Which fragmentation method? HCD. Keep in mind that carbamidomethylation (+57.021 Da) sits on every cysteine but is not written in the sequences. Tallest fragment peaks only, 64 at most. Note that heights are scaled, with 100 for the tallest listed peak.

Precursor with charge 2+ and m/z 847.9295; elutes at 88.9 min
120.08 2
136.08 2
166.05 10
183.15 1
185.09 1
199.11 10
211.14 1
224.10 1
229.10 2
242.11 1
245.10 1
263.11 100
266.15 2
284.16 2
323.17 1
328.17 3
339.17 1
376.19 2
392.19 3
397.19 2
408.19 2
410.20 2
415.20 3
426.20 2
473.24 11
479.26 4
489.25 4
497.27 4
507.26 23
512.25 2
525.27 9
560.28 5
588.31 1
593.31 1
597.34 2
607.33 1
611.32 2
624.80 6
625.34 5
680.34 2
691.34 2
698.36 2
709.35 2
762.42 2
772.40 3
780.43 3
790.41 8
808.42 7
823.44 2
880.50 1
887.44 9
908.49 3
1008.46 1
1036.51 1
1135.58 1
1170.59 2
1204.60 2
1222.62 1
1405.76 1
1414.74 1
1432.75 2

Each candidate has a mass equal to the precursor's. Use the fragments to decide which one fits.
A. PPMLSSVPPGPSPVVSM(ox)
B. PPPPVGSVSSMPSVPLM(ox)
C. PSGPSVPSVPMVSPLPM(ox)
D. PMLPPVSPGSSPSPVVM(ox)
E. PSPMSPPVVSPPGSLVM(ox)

Answer: C
Ion types: b and y; matched: 1 for A, 3 for B, 18 for C, 2 for D and 2 for E.

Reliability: firm, 99%
Fragment assignments:
m/z 166.05: y1
m/z 263.11: y2
m/z 376.19: y3
m/z 473.24: y4
m/z 560.28: y5
m/z 887.44: y8
m/z 1170.59: y11
m/z 185.09: b2
m/z 242.11: b3
m/z 339.17: b4
m/z 426.20: b5
m/z 525.27: b6
m/z 709.35: b8
m/z 808.42: b9
m/z 1036.51: b11
m/z 1135.58: b12
m/z 1222.62: b13
m/z 1432.75: b15
m/z 199.11: y2-CH4SO
m/z 245.10: y2-H2O
m/z 823.44: y8-CH4SO
m/z 224.10: b3-H2O
m/z 408.19: b5-H2O
m/z 507.26: b6-H2O
m/z 691.34: b8-H2O
m/z 790.41: b9-H2O
m/z 1204.60: b13-H2O
m/z 1414.74: b15-H2O
m/z 497.27: a6
m/z 780.43: a9
m/z 183.15: internal PL-CO
m/z 211.14: internal PL
m/z 229.10: internal PM
m/z 266.15: internal PSV-H2O
m/z 284.16: internal PSV
m/z 328.17: internal VPM
m/z 415.20: internal SVPM
m/z 512.25: internal PSVPM
m/z 611.32: internal PSVPMV
m/z 625.34: internal PMVSPL